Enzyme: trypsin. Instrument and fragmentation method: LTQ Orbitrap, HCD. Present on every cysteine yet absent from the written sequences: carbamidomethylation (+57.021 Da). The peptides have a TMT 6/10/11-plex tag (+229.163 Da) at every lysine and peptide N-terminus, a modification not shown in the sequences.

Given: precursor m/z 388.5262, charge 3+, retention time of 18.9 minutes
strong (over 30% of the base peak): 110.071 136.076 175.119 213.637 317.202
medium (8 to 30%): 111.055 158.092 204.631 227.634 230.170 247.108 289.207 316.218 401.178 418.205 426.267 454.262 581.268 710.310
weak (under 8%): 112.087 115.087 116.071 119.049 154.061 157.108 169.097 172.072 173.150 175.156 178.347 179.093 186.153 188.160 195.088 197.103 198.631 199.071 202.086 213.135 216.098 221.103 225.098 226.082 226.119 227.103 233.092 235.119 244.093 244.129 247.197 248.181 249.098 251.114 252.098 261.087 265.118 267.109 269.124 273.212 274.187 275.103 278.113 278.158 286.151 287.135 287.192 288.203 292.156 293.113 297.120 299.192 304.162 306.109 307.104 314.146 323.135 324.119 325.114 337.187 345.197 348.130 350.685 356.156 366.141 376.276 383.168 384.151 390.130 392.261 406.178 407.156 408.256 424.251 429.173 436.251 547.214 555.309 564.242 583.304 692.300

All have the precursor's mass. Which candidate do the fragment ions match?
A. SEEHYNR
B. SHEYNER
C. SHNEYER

B; SHEYNER.

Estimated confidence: 99%
Fragment annotation: 175.119 = y1, 304.162 = y2, 418.205 = y3, 581.268 = y4, 710.310 = y5, 317.202 = b1, 454.262 = b2, 227.634 = b2²⁺, 583.304 = b3, 292.156 = b3²⁺, 157.108 = y1-H2O, 158.092 = y1-NH3, 286.151 = y2-H2O, 287.135 = y2-NH3, 401.178 = y3-NH3, 564.242 = y4-NH3, 692.300 = y5-H2O, 436.251 = b2-H2O, 289.207 = a1, 426.267 = a2, 555.309 = a3, 216.098 = internal-NE-CO, 226.082 = internal-NE-H2O, 244.093 = internal-NE, 249.098 = internal-HE-H2O, 265.118 = internal-EY-CO, 267.109 = internal-HE, 275.103 = internal-EY-H2O, 278.113 = internal-YN, 293.113 = internal-EY, 407.156 = internal-EYN, 110.071 = imm H, 112.087 = imm R-NH3, 136.076 = imm Y, 230.170 = cleaved tag